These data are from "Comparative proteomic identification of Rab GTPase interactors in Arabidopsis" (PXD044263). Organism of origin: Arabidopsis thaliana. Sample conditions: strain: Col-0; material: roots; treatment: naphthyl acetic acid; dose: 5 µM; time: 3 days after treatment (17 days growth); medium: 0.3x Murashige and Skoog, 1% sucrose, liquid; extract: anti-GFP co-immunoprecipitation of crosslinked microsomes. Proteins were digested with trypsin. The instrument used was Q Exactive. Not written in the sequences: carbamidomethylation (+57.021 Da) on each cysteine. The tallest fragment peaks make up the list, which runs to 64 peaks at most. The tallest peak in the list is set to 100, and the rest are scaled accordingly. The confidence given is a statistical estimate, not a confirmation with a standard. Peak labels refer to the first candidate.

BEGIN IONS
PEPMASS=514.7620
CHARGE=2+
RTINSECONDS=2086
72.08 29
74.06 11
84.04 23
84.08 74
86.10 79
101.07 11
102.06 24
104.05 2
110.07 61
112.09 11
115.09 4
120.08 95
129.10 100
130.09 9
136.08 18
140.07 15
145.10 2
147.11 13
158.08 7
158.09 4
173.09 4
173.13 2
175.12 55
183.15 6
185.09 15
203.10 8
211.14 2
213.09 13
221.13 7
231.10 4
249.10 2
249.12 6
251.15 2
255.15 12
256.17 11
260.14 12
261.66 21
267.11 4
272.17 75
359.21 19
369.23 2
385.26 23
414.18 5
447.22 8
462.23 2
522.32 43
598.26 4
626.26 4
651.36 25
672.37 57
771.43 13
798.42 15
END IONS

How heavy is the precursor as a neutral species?
That works out to 1027.509 Da: (m/z − 1.00728) × 2.

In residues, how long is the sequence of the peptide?
8 residues long.

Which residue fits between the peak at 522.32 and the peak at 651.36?
Taking the difference yields 129.04, in agreement with glutamate (E), residue mass 129.04.

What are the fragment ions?
74.06 = immonium T; 84.04 = immonium E-H2O; 86.10 = immonium L/I; 102.06 = a1; 110.07 = immonium H; 112.09 = immonium R-NH3; 120.08 = immonium F; 158.09 = y1-NH3; 175.12 = y1; 183.15 = int IP-CO; 203.10 = a2; 211.14 = int IP; 213.09 = b2-H2O; 221.13 = int TF-CO; 231.10 = b2; 249.10 = int EH-H2O; 249.12 = int TF; 251.15 = int HI; 255.15 = y2-NH3; 261.66 = y4 2+; 267.11 = int EH; 272.17 = y2; 385.26 = y3; 414.18 = int FEH; 522.32 = y4; 651.36 = y5; 798.42 = y6

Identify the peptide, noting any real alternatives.
ETFEHIPR 99%

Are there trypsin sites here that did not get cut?
No, none.

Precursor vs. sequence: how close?
The theoretical value, m/z 514.7616, yields a relative error of +0.7 ppm.

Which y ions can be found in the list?
y1, y2, y3, y4, y5 and y6.

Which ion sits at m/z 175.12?
The ion observed at m/z 175.12 is y1. It represents the last residue (R), charge 1+.